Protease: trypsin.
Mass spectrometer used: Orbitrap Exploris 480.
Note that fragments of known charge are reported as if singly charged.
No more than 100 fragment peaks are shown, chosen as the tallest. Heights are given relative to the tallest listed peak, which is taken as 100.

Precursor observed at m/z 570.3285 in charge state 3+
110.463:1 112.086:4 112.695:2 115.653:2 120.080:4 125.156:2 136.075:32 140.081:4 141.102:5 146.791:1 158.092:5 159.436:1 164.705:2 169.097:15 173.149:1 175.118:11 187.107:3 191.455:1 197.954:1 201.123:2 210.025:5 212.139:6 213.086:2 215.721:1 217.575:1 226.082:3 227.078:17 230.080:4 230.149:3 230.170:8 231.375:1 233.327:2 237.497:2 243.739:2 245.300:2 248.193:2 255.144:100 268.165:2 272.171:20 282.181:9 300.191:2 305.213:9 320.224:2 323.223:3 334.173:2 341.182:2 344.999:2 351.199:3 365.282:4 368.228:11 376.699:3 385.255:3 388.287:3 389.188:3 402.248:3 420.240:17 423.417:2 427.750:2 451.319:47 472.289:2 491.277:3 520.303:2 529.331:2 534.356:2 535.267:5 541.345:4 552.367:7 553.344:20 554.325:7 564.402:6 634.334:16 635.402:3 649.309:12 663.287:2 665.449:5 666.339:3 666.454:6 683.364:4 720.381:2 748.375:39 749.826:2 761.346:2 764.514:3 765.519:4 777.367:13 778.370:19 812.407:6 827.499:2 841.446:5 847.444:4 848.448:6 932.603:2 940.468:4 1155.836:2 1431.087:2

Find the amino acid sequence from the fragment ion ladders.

For the precursor at m/z 570.3285 in charge state 3+, the neutral mass is 1707.964 Da.

The y series goes from the C-terminus, and its starting value is water plus a proton (19.018):
y1 451.319: +432.301 = K(+304.21)
y2 564.402: +113.083 = L/I
y3 665.449: +101.047 = T
y4 764.514: +99.065 = V
y6 932.603: +168.089 = tentatively A + P, order unknown
Between the last y ion and the whole peptide (MH+): 776.37 = a stretch that the mass alone does not identify

From a start of one proton (1.007), the b ions read from the N-terminal end:
b1 420.240: +419.233 = D with the terminal +304.21
b2 535.267: +115.027 = D
b3 649.309: +114.042 = N
b4 777.367: +128.058 = Q

What the steps support is [TMTpro]-DDNQ[168.089 Da]VTLK[TMTpro]; they leave the rest open. L = Leu or Ile.

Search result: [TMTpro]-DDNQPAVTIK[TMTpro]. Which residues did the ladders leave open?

168.089: PA, 168.090 by calculation
Its calculated mass is 1707.965 Da, and the precursor gives 1707.964.

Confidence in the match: 99%
Fragment ions: intact tag at 305.213, b1 at 420.240, y1 at 451.319, b2 at 535.267, y2 at 564.402, b3 at 649.309, y3 at 665.449, y4 at 764.514, b4 at 777.367, y6 at 932.603